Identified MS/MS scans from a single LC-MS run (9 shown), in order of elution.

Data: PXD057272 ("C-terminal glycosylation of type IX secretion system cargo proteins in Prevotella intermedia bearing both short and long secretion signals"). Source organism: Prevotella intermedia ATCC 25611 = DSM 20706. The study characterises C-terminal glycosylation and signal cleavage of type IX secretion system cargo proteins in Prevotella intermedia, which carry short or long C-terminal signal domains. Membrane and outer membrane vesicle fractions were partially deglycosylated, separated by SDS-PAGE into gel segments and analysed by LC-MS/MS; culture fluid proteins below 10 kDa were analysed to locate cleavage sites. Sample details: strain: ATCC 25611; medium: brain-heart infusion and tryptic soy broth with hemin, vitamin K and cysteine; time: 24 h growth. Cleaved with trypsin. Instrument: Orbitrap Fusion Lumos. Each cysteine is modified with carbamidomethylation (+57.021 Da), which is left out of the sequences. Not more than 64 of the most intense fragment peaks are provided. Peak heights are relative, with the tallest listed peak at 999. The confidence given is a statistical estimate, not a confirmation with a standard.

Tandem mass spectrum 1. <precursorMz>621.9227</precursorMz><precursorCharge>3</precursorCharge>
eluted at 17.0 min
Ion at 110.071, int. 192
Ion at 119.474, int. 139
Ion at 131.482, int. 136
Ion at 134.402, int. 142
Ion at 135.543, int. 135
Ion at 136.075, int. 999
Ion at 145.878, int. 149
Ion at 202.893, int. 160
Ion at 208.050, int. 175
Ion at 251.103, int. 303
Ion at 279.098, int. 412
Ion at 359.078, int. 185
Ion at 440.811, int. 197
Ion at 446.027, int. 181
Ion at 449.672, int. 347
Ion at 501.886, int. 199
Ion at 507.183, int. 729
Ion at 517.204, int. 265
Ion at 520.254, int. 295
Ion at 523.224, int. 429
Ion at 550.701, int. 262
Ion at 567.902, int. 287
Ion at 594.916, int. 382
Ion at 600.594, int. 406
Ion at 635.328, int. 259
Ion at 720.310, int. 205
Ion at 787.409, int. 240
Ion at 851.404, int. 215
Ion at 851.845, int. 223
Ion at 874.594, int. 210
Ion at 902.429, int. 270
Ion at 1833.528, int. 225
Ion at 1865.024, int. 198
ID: YDEHTDHDSEANM[Oxidation]RK
Chance of being right: 90%
Theoretical neutral mass: 1862.7490 Da; Share of listed intensity explained: 53%; Residues the ladder does not order: Y1-D2, E3-H7, A11-K15
Assigned peaks:
- 136.075: immonium Y
- 507.183: b8²⁺
- 279.098: b2
- 600.594: prec-CH4SO³⁺
- 449.672: b7²⁺
- 251.103: a2
- 902.429: y8-CH4SO
- 550.701: b9²⁺
- 635.328: y5
- 787.409: y7-CH4SO
- 851.404: y7
- 720.310: y12-NH3²⁺
- 110.071: immonium H

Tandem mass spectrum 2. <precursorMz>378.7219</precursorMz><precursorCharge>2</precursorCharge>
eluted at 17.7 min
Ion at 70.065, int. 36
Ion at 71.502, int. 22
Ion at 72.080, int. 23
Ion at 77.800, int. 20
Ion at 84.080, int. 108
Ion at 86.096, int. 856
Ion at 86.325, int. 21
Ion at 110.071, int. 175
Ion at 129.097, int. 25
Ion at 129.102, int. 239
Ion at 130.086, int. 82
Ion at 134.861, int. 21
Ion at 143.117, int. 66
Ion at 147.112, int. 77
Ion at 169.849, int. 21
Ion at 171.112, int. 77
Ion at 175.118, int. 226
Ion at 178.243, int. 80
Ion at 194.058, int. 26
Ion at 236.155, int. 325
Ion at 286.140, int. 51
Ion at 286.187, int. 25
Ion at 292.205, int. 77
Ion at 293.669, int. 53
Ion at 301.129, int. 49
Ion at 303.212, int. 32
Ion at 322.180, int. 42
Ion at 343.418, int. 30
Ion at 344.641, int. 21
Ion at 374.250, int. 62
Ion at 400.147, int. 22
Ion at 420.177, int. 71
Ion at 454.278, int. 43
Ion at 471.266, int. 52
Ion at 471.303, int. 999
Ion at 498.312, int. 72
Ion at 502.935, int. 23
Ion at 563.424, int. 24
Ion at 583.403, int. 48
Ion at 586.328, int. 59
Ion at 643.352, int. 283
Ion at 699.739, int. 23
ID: IGDPAKR
Chance of being right: 99%
Theoretical neutral mass: 755.4290 Da; Share of listed intensity explained: 71%; From protein: Chaperone protein DnaK (dnaK, A0A2G8I9B2); Location: 50-56; Residues the ladder does not order: none
Assigned peaks:
- 471.303: y4
- 86.096: immonium L/I
- 236.155: y4²⁺
- 643.352: y6
- 175.118: y1
- 84.080: immonium K-NH3
- 171.112: b2
- 143.117: a2
- 374.250: y3
- 586.328: y5
- 293.669: y5²⁺
- 286.140: b3
- 454.278: y4-NH3
- 322.180: y6²⁺
- 70.065: immonium P
- 303.212: y2
- 286.187: y2-NH3

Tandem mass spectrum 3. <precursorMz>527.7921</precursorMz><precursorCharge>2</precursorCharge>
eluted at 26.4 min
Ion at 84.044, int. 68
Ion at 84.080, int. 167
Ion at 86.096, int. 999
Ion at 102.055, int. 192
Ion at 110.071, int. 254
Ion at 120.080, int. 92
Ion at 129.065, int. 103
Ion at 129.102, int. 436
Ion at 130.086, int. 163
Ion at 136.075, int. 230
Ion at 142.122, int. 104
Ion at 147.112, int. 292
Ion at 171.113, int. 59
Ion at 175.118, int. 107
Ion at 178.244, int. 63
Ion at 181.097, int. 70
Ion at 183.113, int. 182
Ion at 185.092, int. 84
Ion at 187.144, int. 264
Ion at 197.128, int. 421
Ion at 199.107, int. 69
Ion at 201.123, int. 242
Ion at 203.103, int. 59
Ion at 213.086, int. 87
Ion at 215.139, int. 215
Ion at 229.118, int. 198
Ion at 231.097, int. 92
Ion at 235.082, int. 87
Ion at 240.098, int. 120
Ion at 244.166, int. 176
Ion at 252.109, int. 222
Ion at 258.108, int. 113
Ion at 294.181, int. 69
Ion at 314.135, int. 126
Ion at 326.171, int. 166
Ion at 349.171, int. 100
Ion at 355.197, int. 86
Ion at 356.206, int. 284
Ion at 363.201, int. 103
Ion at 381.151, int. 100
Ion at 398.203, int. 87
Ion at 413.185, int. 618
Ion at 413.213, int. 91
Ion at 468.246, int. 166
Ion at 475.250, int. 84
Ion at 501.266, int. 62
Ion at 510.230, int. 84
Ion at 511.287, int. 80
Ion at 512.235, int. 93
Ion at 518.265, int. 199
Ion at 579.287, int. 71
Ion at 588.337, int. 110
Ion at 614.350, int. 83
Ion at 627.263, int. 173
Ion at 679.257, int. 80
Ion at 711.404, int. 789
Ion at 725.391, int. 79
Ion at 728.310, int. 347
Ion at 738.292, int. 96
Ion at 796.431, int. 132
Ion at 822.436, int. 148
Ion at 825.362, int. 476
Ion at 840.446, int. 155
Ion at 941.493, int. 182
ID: ITEPLEQPK
Chance of being right: 99%
Theoretical neutral mass: 1053.5706 Da; Share of listed intensity explained: 48%; Residues the ladder does not order: E6-Q7
Assigned peaks:
- 86.096: immonium L/I
- 711.404: y6
- 129.102: y1-H2O
- 197.128: b2-H2O
- 147.112: y1
- 356.206: y6²⁺
- 187.144: a2
- 215.139: b2
- 102.055: immonium E
- 941.493: y8
- 244.166: y2
- 84.080: immonium K-NH3
- 468.246: int PLEQ
- 326.171: b3-H2O
- 130.086: y1-NH3
- 840.446: y7
- 822.436: y7-H2O
- 355.197: y3-NH3
- 614.350: y5
- 84.044: immonium E-H2O
- 501.266: y4
Another precursor seems to contribute: LDPTDYSDK (2+, m/z 527.24): b2 229.118, y3 349.171, y4 512.235, y5 627.263, y6 728.310, y7 825.362

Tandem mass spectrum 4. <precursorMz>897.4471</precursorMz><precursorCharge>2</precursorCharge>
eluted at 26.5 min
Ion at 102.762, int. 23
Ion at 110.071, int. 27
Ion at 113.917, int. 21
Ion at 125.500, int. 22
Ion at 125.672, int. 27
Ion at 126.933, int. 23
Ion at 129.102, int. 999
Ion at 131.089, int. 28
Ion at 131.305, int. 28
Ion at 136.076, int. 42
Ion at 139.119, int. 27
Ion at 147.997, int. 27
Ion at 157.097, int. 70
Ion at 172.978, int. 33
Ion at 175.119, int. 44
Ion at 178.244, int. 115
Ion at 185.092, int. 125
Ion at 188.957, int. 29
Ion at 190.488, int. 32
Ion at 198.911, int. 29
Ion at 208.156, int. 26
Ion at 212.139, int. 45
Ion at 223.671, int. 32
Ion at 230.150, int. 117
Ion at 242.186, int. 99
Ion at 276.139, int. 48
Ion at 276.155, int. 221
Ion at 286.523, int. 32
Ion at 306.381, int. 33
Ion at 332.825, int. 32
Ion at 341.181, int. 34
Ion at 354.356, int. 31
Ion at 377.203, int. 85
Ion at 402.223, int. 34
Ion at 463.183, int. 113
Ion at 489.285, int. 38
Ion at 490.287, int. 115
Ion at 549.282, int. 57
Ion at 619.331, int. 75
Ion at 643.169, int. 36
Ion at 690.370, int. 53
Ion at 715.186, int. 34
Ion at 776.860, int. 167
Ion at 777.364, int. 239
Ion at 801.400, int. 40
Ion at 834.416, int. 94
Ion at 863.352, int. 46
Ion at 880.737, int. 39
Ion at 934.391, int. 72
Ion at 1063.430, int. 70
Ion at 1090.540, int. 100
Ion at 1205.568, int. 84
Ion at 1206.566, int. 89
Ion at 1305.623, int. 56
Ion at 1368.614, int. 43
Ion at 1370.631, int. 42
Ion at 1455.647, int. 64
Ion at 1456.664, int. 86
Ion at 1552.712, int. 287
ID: LKPSYDGNTQAELTKE
Chance of being right: 99%
Theoretical neutral mass: 1792.8843 Da; Share of listed intensity explained: 39%; Residues the ladder does not order: L1-K2, S4-Y5, G7-Q10, K15-E16
Assigned peaks:
- 1552.712: y14
- 777.364: y14²⁺ 13C
- 276.155: y2
- 776.860: y14²⁺
- 490.287: y4
- 463.183: int PSYD
- 1090.540: y10
- 242.186: b2
- 1206.566: y11 13C
- 377.203: y3
- 1205.568: y11
- 619.331: y5
- 1455.647: y13
- 690.370: y6
- 136.076: immonium Y
- 801.400: y7-NH3

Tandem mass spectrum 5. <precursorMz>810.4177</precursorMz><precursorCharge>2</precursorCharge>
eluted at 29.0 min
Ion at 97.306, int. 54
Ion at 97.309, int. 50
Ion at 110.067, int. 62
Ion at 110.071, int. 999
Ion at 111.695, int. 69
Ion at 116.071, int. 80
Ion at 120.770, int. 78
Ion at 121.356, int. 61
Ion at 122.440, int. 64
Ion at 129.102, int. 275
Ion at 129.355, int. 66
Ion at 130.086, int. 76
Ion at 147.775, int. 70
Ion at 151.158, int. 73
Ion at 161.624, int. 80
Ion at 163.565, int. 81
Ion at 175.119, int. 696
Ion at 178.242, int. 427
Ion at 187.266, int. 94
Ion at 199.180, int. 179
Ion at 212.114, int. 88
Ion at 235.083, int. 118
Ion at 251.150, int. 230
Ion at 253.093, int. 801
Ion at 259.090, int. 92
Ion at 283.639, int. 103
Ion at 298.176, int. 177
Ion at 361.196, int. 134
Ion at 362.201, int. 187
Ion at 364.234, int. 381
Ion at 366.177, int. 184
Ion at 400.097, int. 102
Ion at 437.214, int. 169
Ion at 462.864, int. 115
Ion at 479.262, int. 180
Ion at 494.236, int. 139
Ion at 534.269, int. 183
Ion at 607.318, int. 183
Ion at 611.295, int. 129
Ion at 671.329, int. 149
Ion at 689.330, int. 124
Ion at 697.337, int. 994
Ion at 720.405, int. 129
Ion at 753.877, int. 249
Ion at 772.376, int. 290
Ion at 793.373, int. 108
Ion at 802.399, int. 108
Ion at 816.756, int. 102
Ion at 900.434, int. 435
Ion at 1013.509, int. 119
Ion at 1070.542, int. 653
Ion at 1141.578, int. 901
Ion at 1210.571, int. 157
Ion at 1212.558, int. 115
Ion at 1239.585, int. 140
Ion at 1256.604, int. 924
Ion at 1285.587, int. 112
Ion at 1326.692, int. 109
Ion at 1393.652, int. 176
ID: ILHDAGIQTHMLDR
Chance of being right: 99%
Theoretical neutral mass: 1618.8250 Da; Share of listed intensity explained: 70%; Residues the ladder does not order: M11-D13
Assigned peaks:
- 110.071: immonium H
- 697.337: y12²⁺
- 1256.604: y11
- 1141.578: y10
- 253.093: int HD
- 175.119: y1
- 1070.542: y9
- 900.434: y7
- 364.234: b3
- 772.376: y6
- 753.877: y13²⁺
- 251.150: int LH
- 366.177: int LHD
- 534.269: y4
- 607.318: b6
- 479.262: b4
- 199.180: a2
- 1393.652: y12
- 437.214: int LHDA
- 671.329: y5
- 1239.585: y11-NH3
- 720.405: b7
- 1013.509: y8

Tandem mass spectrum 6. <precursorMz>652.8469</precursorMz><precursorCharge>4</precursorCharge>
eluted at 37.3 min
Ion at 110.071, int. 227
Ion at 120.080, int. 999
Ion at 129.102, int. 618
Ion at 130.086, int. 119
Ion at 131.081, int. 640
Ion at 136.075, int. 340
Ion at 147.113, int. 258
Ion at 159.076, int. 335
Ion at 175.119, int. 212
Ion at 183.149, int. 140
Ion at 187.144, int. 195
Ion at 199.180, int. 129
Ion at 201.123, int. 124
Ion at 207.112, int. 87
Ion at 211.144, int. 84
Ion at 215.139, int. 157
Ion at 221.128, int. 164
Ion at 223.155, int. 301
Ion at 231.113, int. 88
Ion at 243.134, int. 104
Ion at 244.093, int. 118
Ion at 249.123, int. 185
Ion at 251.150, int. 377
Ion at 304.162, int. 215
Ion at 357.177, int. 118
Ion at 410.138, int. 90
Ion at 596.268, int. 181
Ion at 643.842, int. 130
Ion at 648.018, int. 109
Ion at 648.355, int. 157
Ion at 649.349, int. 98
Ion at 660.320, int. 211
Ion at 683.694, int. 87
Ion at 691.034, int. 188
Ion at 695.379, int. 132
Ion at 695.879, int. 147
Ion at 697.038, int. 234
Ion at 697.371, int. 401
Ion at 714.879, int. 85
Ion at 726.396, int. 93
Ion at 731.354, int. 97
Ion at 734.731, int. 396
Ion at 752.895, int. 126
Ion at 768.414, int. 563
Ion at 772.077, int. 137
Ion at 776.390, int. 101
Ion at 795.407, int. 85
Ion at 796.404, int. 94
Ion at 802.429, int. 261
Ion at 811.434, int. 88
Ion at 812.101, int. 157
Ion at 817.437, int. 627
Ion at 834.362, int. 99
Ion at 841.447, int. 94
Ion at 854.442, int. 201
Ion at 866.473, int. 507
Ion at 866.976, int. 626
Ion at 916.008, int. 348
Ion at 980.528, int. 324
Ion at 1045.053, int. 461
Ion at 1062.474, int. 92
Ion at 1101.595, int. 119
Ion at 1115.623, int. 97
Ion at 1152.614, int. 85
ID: SAFTLEEVKVDRPEVIAKYEER
Chance of being right: 99%
Theoretical neutral mass: 2607.3544 Da; Share of listed intensity explained: 63%; Residues the ladder does not order: S1-A2, R12-I16, A17-K18, Y19-E20
Assigned peaks:
- 120.080: immonium F
- 131.081: a2
- 817.437: y20³⁺
- 866.976: y14²⁺ 13C
- 768.414: y19³⁺
- 866.473: y14²⁺
- 1045.053: y17²⁺
- 697.371: y17³⁺ 13C
- 734.731: y18³⁺
- 916.008: y15²⁺
- 136.075: immonium Y
- 159.076: b2
- 980.528: y16²⁺
- 802.429: y13²⁺
- 697.038: y17³⁺
- 304.162: y2
- 175.119: y1
- 187.144: int TL-CO
- 249.123: int FT
- 596.268: y4
- 221.128: int FT-CO
- 215.139: int TL
- 695.879: y11²⁺ 13C
- 695.379: y11²⁺
- 752.895: y12²⁺
- 1101.595: y18²⁺
- 243.134: int LE
- 231.113: int FT-H2O
- 795.407: y6

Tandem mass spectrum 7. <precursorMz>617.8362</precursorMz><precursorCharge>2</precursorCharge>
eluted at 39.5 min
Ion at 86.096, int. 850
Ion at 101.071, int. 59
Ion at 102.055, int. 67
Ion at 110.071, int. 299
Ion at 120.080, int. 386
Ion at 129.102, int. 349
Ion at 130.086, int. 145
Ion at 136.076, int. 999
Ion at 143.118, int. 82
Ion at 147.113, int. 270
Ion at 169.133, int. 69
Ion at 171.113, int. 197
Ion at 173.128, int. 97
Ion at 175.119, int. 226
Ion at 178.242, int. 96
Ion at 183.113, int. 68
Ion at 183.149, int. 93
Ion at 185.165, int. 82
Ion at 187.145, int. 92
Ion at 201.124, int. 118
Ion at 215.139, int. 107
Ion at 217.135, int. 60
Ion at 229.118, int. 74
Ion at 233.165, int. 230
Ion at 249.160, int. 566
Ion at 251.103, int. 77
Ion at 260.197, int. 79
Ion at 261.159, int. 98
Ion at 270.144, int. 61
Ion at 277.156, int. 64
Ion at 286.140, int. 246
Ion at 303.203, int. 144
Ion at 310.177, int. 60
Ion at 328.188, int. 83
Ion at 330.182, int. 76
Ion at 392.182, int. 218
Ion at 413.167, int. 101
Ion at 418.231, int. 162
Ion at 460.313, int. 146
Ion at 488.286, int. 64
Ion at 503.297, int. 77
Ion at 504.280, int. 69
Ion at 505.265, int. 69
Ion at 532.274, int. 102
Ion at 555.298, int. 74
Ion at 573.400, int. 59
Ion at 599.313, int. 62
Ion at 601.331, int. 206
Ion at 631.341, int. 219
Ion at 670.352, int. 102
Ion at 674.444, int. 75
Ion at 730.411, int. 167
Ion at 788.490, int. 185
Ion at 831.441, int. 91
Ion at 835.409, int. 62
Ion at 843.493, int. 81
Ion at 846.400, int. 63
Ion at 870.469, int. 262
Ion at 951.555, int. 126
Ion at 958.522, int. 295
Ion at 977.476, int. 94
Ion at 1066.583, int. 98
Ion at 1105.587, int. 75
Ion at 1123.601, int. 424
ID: YIDLVVNDGVK
Chance of being right: 99%
Theoretical neutral mass: 1233.6605 Da; Share of listed intensity explained: 47%; From protein: Lysine--tRNA ligase (lysS, A0A2D3L5L2); Location: 169-179; Residues the ladder does not order: Y1-I2, G9-V10
Assigned peaks:
- 136.076: immonium Y
- 86.096: immonium L/I
- 249.160: a2
- 129.102: y1-H2O
- 958.522: y9
- 147.113: y1
- 631.341: y6
- 392.182: b3
- 730.411: y7
- 418.231: y4
- 130.086: y1-NH3
- 303.203: y3
- 201.124: int ID-CO
- 532.274: y5
- 328.188: int DLV
- 843.493: y8
- 229.118: int ID
- 505.265: b4
- 277.156: b2

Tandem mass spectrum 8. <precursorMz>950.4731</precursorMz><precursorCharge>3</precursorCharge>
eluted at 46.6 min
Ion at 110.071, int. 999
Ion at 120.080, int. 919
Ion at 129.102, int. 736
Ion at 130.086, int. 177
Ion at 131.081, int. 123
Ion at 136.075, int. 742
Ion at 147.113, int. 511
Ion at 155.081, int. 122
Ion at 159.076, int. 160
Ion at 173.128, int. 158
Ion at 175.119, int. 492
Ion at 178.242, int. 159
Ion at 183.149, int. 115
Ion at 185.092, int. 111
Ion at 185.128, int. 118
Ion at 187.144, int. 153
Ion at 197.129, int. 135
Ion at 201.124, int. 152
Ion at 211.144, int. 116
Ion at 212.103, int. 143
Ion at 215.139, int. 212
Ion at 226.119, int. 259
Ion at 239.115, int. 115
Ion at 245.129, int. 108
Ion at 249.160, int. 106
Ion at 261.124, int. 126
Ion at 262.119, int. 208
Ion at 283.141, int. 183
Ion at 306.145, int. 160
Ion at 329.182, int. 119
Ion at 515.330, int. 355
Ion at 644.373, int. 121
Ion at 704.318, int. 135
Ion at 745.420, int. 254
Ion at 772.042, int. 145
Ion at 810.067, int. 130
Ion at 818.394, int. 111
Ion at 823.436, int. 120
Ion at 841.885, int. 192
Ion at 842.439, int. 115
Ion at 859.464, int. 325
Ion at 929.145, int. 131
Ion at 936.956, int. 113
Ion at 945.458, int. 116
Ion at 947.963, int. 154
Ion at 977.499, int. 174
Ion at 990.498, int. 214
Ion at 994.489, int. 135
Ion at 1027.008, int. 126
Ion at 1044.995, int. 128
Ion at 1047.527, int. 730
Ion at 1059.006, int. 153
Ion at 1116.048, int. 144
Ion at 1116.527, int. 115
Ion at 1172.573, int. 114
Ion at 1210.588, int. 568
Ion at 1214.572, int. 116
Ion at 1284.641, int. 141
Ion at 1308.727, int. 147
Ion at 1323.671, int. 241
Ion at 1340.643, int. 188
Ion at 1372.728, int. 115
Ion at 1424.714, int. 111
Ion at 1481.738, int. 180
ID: LSQLTGLRM[Oxidation]DQLHAEYDELMQTIK
Chance of being right: 90%
Theoretical neutral mass: 2848.4099 Da; Share of listed intensity explained: 32%; Residues the ladder does not order: L1-S2, L4-L12, A14-Y16, L19-I23
Assigned peaks:
- 110.071: immonium H
- 136.075: immonium Y
- 129.102: y1-H2O
- 147.113: y1
- 1340.643: y11
- 130.086: y1-NH3
- 977.499: y8
- 173.128: a2
- 1059.006: b18²⁺
- 201.124: b2
- 1308.727: b12-CH4SO
- 994.489: b17²⁺
- 929.145: prec-CH4SO³⁺
- 329.182: b3
- 1372.728: b12
Another precursor seems to contribute: SAFNFHTYDIDRVDVLHGPQGTLYGMNTEGGLIR (4+, m/z 949.21): b2 159.076, y1 175.119, b3 306.145, y5 515.330, y6 644.373, b6 704.318, y7 745.420, y8 859.464, y10 1047.527, y11 1210.588, y12 1323.671, y13 1424.714, y14 1481.738

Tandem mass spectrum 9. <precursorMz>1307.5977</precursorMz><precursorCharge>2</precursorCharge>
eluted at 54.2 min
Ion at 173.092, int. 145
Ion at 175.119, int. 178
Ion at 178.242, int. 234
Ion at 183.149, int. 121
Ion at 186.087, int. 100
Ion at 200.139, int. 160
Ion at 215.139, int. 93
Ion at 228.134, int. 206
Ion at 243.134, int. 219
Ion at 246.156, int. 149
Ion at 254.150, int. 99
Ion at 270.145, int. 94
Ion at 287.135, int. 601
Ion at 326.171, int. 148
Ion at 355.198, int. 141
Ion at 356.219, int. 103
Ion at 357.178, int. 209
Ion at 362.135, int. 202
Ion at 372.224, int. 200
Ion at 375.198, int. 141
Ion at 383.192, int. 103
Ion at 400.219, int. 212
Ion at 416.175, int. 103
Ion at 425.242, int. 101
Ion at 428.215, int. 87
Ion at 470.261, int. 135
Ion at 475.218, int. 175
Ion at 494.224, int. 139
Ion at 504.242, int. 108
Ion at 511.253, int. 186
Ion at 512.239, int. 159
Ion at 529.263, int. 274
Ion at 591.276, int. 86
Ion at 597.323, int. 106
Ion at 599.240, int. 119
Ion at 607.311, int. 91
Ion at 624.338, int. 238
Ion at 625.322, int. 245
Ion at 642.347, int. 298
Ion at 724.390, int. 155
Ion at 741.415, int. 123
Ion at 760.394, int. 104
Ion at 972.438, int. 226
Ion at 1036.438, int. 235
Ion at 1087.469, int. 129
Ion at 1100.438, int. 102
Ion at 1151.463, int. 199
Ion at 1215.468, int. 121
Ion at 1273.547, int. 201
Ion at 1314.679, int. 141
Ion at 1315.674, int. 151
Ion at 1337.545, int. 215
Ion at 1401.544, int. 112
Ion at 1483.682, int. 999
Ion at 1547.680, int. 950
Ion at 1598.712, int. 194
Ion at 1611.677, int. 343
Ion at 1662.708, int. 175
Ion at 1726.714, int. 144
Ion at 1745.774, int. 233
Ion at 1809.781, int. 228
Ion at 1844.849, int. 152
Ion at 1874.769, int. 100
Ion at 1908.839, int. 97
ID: TANIELVFDPIWDQSM[Oxidation]M[Oxidation]SEEAR
Chance of being right: 99%
Theoretical neutral mass: 2613.1727 Da; Share of listed intensity explained: 58%; From protein: DUF59 domain-containing protein (CLI71_00145, A0A0H5AYA1); Location: 79-100; Residues the ladder does not order: T1-A2, P10-I11, Q14-M17
Assigned peaks:
- 1547.680: y13-CH4SO
- 287.135: b3
- 1611.677: y13
- 642.347: b6
- 529.263: b5
- 625.322: b6-NH3
- 624.338: b6-H2O
- 1036.438: y9-CH4SO
- 1809.781: y15-CH4SO
- 1337.545: y11-CH4SO
- 400.219: b4
- 357.178: int NIE
- 372.224: a4
- 1151.463: y10-CH4SO
- 511.253: b5-H2O
- 175.119: y1
- 1662.708: y14-CH4SO
- 512.239: b5-NH3
- 724.390: b7-NH3
- 246.156: y2
- 326.171: int DPI
- 173.092: b2
- 1726.714: y14
- 375.198: y3
- 470.261: int NIEL
- 741.415: b7
- 1215.468: y10
- 1401.544: y11
- 504.242: y4
- 383.192: b4-NH3
- 356.219: int IEL
- 1100.438: y9
- 1908.839: y16-CH4SO
- 428.215: int ANIE
- 591.276: y5